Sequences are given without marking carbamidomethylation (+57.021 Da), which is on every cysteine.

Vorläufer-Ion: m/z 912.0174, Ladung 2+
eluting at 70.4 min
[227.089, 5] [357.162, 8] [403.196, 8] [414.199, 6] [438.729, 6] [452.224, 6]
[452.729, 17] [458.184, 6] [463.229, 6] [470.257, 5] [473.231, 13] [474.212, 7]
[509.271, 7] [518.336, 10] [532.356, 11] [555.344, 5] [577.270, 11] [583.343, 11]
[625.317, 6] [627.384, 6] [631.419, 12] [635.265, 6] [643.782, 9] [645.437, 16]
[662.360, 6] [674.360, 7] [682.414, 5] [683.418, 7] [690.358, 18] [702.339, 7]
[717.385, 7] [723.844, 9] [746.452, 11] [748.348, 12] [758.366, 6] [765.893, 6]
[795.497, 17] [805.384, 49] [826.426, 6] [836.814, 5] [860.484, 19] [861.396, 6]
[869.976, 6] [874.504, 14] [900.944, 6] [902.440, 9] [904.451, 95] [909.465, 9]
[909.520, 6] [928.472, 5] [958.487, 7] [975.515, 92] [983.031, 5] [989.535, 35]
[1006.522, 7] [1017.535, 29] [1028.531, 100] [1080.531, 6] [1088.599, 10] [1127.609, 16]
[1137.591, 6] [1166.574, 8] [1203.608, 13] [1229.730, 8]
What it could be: {"LGLIDALVPPGDVLSTSR": "low"}
Precursor neutral mass: 1822.020 Da
Peaks accounted for:
b6 583.343
b8 795.497
y10 1028.531
y11 1127.609

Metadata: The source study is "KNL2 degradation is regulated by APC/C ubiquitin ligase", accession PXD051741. The analysed material came from Arabidopsis thaliana. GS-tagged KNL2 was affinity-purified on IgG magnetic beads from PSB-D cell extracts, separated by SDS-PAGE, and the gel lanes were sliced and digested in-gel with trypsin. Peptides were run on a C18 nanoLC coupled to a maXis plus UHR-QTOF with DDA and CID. Experimental condition: extract: IgG bead affinity purification, in-gel tryptic digest. Proteins were subjected to digestion with trypsin. Spectra were acquired on maXis.